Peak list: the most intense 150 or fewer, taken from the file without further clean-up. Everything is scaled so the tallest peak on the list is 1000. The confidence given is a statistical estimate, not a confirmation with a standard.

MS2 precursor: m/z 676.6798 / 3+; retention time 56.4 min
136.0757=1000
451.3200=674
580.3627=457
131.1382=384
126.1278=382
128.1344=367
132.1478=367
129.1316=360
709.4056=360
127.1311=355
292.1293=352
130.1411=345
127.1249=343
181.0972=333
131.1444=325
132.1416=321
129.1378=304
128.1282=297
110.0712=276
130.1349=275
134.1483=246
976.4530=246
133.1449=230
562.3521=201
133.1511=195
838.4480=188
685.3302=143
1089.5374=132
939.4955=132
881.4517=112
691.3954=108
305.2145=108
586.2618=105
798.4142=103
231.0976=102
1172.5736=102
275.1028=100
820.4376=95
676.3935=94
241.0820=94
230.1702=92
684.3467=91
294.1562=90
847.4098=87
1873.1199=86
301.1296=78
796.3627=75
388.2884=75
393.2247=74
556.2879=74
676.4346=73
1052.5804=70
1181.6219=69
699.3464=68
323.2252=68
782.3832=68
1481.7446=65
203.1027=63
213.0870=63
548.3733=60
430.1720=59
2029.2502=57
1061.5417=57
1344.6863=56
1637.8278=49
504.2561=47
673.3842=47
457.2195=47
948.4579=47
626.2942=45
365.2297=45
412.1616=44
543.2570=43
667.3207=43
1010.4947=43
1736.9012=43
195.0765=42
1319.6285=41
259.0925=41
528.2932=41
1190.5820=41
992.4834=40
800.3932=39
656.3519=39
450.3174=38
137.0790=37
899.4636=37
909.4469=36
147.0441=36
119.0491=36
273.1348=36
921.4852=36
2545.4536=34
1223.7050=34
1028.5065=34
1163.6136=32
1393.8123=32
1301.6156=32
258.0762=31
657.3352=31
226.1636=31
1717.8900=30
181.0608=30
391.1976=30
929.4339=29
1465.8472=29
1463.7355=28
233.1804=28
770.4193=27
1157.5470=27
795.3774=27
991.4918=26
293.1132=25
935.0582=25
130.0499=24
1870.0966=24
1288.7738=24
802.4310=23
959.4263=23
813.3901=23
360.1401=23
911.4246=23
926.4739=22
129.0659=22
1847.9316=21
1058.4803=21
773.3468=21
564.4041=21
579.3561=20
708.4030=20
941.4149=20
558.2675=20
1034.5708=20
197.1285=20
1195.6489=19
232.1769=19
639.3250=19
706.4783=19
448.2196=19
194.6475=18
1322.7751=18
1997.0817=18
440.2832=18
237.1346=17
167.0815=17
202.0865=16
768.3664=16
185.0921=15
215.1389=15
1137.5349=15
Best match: YQVGVHYELTEEEK[TMTpro]
Assignment confidence: 99%
Not ruled out: none
Formula: C85[13C]7H139N19[15N]2O30
Theoretical neutral mass: 2027.0172 Da
Mass error: +0.2 ppm
Matched intensity: 78%
Cleavages seen: 12 of 13
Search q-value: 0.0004
Neutral mass: 2027.018 Da
Ions assigned: immonium Y (136.08), y1+ (451.32), y2+ (580.36), reporter ion (131.14), reporter ion (126.13), reporter ion (128.13), reporter ion (132.15), reporter ion (129.13), y3+ (709.41), reporter ion (127.13), b2+ (292.13), reporter ion (130.14), reporter ion (127.12), reporter ion (131.14), reporter ion (132.14), reporter ion (129.14), reporter ion (128.13), immonium H (110.07), reporter ion (130.13), reporter ion (134.15), b8+ (976.45), reporter ion (133.14), y2-H2O+ (562.35), reporter ion (133.15), y4+ (838.45), b9+ (1089.54), y5+ (939.50), y3-H2O+ (691.40), intact tag (305.21), internal TE (231.10), b10-H2O+ (1172.57), b2-NH3+ (275.10), y4-H2O+ (820.44), internal EE-H2O (241.08), b6+ (684.35), internal GVH (294.16), b7+ (847.41), internal HY (301.13), internal VGVH (393.22), y6+ (1052.58), y7+ (1181.62), y9+ (1481.74), internal TE-CO (203.10), internal TE-H2O (213.09), internal HYE (430.17), a9+ (1061.54), y8+ (1344.69), y11+ (1637.83), internal GVHY (457.22), a8+ (948.46), internal HYE-H2O (412.16), internal HYEL (543.26), b6-NH3+ (667.32), y12+ (1736.90), b11+ (1319.63), internal EE (259.09), b10+ (1190.58), a6+ (656.35), immonium Y iso1 (137.08), internal HY-CO (273.13), y5-H2O+ (921.49), y7-H2O+ (1163.61), b11-H2O+ (1301.62), y1++ (226.16), b3+ (391.20), y9-H2O+ (1463.74), internal YE (293.11), b8-NH3+ (959.43), internal TEE (360.14), y13-NH3+ (1847.93), y6-H2O+ (1034.57), internal LT-H2O (197.13), b4+ (448.22), internal VH (237.13), internal LT (215.14)

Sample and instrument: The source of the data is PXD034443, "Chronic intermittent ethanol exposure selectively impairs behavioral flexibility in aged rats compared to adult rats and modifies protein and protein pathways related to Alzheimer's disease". The origin of the sample is Rattus norvegicus. Conditions of this sample: material: hippocampus; time: young adult (8 weeks old at start); tmt mix: ethanol gavage and water gavage rats; fraction: 7. The proteins underwent trypsin digestion. Instrument used: Q Exactive HF.